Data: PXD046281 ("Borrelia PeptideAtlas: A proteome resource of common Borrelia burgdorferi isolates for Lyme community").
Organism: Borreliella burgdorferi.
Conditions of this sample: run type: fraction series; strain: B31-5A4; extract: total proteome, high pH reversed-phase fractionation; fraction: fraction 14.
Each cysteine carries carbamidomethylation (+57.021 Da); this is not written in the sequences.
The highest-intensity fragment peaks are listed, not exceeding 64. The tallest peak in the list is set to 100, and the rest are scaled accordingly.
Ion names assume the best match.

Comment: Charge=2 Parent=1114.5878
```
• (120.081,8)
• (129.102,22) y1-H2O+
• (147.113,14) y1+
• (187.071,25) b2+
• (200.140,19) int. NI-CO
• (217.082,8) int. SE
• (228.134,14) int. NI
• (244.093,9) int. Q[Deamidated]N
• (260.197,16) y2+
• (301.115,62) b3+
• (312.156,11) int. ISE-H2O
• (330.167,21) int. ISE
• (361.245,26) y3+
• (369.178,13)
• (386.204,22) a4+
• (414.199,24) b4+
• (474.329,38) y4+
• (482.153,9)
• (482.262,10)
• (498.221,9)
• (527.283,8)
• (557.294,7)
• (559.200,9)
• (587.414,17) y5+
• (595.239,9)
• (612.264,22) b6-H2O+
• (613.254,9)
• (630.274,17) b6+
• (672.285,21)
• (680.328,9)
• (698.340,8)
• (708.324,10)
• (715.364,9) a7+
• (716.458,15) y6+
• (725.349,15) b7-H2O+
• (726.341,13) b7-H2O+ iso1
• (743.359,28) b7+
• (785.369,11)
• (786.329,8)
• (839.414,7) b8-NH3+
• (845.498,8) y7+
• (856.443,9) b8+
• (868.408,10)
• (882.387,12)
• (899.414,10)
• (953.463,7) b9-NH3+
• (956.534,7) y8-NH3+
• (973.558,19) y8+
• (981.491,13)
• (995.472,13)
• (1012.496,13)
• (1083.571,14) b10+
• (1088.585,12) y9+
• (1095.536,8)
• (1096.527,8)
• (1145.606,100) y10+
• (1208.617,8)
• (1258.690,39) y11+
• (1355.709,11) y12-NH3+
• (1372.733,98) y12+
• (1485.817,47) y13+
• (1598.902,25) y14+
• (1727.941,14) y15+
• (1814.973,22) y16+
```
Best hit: GQ[Deamidated]NISELINLGDQEEILTIK
How sure: low
Alternatives: GQN[Deamidated]ISELINLGDQEEILTIK - very low
These differ only in where the modification sits.
Neutral mass: 2227.161 Da